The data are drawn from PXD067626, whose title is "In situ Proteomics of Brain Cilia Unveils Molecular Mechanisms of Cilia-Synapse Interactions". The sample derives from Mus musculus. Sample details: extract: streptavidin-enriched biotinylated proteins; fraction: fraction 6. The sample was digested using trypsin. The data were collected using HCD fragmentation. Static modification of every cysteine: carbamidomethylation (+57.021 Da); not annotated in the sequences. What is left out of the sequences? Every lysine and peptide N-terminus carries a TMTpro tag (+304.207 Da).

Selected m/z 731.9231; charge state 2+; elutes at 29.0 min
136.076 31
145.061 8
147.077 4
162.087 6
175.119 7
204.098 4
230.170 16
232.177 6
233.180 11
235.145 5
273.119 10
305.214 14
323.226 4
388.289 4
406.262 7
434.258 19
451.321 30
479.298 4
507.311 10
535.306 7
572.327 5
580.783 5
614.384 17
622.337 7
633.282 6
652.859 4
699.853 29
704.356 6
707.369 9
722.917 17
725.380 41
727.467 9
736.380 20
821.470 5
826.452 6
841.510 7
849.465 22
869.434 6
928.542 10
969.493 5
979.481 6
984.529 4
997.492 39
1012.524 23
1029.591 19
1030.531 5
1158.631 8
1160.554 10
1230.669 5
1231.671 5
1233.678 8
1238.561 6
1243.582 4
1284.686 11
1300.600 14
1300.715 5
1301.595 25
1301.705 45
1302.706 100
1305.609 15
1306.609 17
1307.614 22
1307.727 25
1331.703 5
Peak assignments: y1 +K 451.321; y2 +Y 614.384; y3 +L 727.467; y4 +N 841.510; y5 +S 928.542; y6 +T 1029.591; b1 +E 434.258; b2 +T 535.306; b3 +S 622.337; b4 +N 736.380; b5 +L 849.465; b6 +Y 1012.524; a1 406.262; a2 507.311; a5 821.470; a6 984.529; precursor-H2O^2 722.917; imm(Y) 136.076; cleaved tag 305.214
Hits:
- ETSNLYK [99%]
Precursor mass error: -0.5 ppm | Bonds covered: 6 of 6 | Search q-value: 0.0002 | Protein's organism: Mus musculus | Measured neutral mass: 1461.832 Da